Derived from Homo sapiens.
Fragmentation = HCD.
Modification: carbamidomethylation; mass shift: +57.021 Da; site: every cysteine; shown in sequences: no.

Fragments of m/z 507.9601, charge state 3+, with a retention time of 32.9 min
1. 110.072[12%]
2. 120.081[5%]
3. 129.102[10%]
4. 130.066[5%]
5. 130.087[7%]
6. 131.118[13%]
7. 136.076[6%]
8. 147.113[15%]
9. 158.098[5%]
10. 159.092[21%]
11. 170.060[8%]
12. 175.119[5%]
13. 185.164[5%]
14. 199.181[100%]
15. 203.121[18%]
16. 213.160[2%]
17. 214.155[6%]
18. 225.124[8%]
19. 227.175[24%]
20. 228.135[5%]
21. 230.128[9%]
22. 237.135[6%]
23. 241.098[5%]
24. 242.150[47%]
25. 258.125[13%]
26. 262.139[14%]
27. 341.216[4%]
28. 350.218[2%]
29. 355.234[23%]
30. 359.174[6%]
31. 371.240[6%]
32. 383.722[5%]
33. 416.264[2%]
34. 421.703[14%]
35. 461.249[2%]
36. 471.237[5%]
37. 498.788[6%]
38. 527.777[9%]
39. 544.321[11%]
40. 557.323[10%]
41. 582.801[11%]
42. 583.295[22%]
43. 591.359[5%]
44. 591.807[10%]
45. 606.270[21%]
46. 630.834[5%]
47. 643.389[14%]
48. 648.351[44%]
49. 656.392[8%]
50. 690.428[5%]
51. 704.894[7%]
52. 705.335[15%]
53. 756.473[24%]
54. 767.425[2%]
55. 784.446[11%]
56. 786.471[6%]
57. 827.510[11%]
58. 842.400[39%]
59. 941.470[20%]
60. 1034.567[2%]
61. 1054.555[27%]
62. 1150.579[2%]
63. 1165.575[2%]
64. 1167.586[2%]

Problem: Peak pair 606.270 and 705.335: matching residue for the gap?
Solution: The gap is 99.065, which matches valine (V), residue mass 99.068.

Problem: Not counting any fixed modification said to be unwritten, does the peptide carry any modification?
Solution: No reportable modification.

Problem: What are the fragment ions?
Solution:
- 147.113: y1 +K
- 262.139: y2 +D
- 606.270: y5 +SQE
- 705.335: y6 +V
- 842.400: y7 +H
- 421.703: y7(2+)
- 941.470: y8 +V
- 471.237: y8(2+)
- 1054.555: y9 +L
- 527.777: y9(2+)
- 591.807: y10(2+) +Q
- 648.351: y11(2+) +L
- 704.894: y12(2+) +I
- 227.175: b2 +LI
- 129.102: y1-H2O
- 130.087: y1-NH3
- 1165.575: y10-NH3
- 582.801: y10-H2O(2+)
- 583.295: y10-NH3(2+)
- 199.181: a2
- 185.164: int(LV-CO)
- 213.160: int(LV)
- 214.155: int(LQ-CO)
- 237.135: int(VH)
- 242.150: int(LQ)
- 341.216: int(QLV)
- 350.218: int(LVH)
- 355.234: int(ILQ)
- 110.072: Imm-H

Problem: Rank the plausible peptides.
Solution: LILQLVHVSQEDK
Estimated probability: 0.99

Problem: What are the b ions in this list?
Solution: b2.

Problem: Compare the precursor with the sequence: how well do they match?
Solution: The m/z should be 507.9594 in theory, so the error is +1.5 ppm.

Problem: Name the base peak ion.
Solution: m/z: 199.181 | Ion: a2 | Description: the first 2 residues (LI), charge 1+, minus CO